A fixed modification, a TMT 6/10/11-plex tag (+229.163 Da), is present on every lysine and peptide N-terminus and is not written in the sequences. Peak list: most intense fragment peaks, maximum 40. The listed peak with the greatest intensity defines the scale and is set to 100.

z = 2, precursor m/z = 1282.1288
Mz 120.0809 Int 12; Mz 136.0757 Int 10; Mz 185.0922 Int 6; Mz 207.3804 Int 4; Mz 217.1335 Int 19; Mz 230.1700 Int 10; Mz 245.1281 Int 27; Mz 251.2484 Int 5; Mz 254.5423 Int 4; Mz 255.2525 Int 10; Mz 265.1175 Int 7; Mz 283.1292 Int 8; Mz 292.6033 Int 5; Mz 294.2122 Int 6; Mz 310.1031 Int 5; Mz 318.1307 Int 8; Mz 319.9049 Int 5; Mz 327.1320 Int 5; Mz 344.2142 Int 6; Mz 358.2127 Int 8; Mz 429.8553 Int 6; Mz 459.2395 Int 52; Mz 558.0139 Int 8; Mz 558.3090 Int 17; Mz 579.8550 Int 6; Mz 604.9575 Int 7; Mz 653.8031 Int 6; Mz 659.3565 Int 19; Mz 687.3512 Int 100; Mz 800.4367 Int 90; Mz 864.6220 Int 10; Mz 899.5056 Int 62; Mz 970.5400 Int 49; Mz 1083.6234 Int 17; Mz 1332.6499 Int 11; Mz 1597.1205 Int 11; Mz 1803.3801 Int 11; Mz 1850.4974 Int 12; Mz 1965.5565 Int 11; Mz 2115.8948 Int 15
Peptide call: NDVELVAINDPFITTDYMTY, 0.90
PTMs: only the fixed ones
Chemical formula: C113[13C]4H176N23[15N]O38S
Taxon: Pisum sativum
Peak annotations:
  283.1292 y2
  344.2142 b1
  459.2395 b2
  558.3090 b3
  687.3512 b4
  800.4367 b5
  899.5056 b6
  970.5400 b7
  1083.6234 b8
  265.1175 y2-H2O
  659.3565 a4
  217.1335 int(PF-CO)
  245.1281 int(PF)
  318.1307 int(TTD)
  327.1320 int(NDP)
  358.2127 int(PFI)
  120.0809 immonium F
  136.0757 immonium Y
  230.1700 intact tag

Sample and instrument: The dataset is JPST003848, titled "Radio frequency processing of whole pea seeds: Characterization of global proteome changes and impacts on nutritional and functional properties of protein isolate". The sample derives from Lathyrus oleraceus subsp. oleraceus. Cleaved with trypsin. MS used: Q Exactive.